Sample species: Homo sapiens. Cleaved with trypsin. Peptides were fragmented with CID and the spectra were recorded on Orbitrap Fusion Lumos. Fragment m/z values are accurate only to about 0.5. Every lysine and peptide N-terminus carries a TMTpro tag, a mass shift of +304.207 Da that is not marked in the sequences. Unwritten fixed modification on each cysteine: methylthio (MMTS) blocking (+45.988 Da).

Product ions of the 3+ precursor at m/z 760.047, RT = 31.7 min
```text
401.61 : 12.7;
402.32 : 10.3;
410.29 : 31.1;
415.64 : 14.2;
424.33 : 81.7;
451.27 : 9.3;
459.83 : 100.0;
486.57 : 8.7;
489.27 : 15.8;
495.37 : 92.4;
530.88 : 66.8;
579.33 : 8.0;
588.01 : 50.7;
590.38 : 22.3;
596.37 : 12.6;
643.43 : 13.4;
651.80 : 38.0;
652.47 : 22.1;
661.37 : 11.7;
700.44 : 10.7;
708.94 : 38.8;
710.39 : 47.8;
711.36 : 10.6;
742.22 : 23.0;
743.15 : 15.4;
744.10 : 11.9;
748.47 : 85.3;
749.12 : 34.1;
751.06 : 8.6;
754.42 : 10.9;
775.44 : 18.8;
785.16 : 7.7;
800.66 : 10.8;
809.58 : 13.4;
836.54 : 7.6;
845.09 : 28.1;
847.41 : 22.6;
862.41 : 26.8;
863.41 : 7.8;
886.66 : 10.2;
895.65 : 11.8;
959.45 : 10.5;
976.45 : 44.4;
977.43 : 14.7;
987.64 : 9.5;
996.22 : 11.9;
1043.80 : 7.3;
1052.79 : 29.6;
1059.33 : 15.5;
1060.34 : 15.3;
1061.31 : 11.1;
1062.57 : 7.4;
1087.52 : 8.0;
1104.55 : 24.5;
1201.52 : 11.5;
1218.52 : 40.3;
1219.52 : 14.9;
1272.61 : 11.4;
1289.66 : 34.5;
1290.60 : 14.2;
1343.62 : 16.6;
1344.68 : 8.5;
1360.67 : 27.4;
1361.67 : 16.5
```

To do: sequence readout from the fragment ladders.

The precursor at m/z 760.047 with charge 3+ has a neutral mass of 2277.119 Da.

Stepping through the y ions from the C-terminus, beginning from water plus a proton (19.018):
y(n) 402.32: +383.30 = an unread stretch
y(n) 489.27: +86.95 = S
y(n) 590.38: +101.11 = T
y(n) 661.37: +70.99 = A
y(n) 775.44: +114.07 = N
y(n) 862.41: +86.97 = S
y(n) 976.45: +114.04 = N
y(n) 1104.55: +128.10 = Q
y(n) 1218.52: +113.97 = N
y(n) 1289.66: +71.14 = A
y(n) 1360.67: +71.01 = A
MH+ - last y ion: 917.46 = an unread stretch

The b series is read from the N-terminus and starts from a proton (1.007):
b2 596.37: +595.36 = tentatively Q + Y, after taking off the terminal +304.21, order unknown
b3 710.39: +114.02 = N
b4 847.41: +137.02 = H

Between the cleavages of b 847.41 and y 1360.67, by the precursor mass: 71.05 = A

From these steps alone: (595.36 Da)NHAAANQNSNATS(383.30 Da).

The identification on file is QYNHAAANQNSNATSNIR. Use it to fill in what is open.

The gap of 595.36 is [TMTpro]-QY, calculated 595.329.
The gap of 383.30 is NIR, calculated 383.228.
Total: 2277.117 Da calculated, 2277.119 Da from the precursor.

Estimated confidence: 0.98
Peak labels: y3 (402.32), y4 (489.27), y5 (590.38), y6 (661.37), y7 (775.44), y8 (862.41), y9 (976.45), y10 (1104.55), y11 (1218.52), y12 (1289.66), y13 (1360.67), y15++ (785.16), b2 (596.37), b3 (710.39), b4 (847.41), b4++ (424.33), b5++ (459.83), b6++ (495.37), b7++ (530.88), b8++ (588.01), b9++ (651.80), b10++ (708.94), b12++ (809.58), b13++ (845.09), b14++ (895.65), b16++ (996.22), b17++ (1052.79), y9-NH3 (959.45), y10-NH3 (1087.52), y11-NH3 (1201.52), y12-NH3 (1272.61), y13-NH3 (1343.62), b2-NH3 (579.33), b14-H2O++ (886.66), b17-H2O++ (1043.80), b3 13C (711.36), y8 13C (863.41), y9 13C (977.43), y11 13C (1219.52), y12 13C (1290.60), y13-NH3 13C (1344.68), y13 13C (1361.67)